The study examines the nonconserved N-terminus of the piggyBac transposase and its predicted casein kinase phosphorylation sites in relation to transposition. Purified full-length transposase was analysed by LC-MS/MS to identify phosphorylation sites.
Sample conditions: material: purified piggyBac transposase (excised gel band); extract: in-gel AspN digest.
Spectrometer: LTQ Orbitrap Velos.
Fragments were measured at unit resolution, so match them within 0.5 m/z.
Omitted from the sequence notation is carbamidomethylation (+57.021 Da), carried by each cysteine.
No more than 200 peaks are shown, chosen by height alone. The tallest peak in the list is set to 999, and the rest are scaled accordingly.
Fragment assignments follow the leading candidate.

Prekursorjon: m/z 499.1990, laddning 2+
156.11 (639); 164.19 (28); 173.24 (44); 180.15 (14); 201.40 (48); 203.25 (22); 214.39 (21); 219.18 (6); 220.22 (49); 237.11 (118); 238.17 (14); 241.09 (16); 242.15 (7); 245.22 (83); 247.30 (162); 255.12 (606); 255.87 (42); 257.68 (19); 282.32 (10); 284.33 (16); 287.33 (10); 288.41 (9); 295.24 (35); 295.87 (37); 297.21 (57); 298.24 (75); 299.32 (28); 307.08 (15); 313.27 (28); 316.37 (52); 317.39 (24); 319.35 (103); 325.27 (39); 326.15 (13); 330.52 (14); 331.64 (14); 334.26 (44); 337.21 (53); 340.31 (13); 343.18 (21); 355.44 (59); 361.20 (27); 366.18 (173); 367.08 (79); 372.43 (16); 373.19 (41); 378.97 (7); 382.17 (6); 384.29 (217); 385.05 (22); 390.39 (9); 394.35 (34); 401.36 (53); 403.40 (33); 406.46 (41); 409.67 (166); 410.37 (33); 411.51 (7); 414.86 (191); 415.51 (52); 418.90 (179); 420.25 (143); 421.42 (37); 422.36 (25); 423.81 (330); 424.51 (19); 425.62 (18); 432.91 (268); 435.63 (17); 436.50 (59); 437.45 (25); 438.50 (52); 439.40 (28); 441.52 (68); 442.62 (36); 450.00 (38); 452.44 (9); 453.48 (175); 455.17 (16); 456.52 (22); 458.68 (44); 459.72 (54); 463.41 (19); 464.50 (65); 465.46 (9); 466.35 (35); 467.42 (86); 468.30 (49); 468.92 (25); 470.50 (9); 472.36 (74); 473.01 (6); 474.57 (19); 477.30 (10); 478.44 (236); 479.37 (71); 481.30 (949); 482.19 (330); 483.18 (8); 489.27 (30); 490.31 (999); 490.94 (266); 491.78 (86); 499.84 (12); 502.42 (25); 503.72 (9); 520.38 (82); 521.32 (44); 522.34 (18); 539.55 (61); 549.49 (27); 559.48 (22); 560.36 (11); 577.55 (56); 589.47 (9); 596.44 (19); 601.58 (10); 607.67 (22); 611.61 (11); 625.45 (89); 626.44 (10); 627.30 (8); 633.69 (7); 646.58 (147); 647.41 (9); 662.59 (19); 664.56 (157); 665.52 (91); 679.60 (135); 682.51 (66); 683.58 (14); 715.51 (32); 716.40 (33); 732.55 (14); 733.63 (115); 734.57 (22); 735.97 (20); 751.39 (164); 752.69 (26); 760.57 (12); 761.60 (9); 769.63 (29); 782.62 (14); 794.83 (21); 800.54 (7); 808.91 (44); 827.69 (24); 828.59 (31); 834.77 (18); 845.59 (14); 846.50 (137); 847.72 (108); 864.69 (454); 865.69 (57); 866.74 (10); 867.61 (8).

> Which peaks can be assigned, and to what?
247.30 y2+; 298.24 b5-H2O+; 334.26 y3+; 403.40 y4-H2O+; 478.44 y5+; 479.37 y5+ 13C; 490.31 parent-H2O++; 502.42 b7-H2O+; 520.38 b7+; 559.48 b8-H2O+; 560.36 b8-H2O+ 13C; 625.45 y6+; 626.44 y6+ 13C; 664.56 b9+; 682.51 y7+; 683.58 y7+ 13C; 751.39 b10+; 846.50 b11-H2O+; 864.69 b11+; 865.69 b11+ 13C

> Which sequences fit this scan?
GGGGSGM(+15.99)GSSLD
Certainty: secure, 99%
Next best: none close